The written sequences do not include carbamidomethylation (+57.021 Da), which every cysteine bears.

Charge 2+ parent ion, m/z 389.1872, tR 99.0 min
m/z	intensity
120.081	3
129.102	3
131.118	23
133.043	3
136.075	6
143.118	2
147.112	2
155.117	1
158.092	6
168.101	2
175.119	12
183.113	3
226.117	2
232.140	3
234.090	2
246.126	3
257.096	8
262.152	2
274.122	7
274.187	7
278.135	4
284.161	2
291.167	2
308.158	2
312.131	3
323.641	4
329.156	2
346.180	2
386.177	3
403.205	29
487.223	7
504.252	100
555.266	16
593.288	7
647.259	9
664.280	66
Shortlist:
#1 ICTGNGR (confidence 99%)
Modified residues: only the fixed ones; Precursor mass error: -0.1 ppm; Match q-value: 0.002; From protein: Fibronectin (FN1, P02751); Stretches of unproven order: none
Marked peaks: y1 175.119; y2 232.140; y3 346.180; y4 403.205; y5 504.252; y6 664.280; b2 274.122; y1-NH3 158.092; y3-NH3 329.156; y4-NH3 386.177; y5-NH3 487.223; y6-NH3 647.259; y6-H2O^2+ 323.641; a2 246.126; immonium C(cam) 133.043

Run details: Derived from Homo sapiens. Digestion enzyme: trypsin. Which instrument? Q Exactive.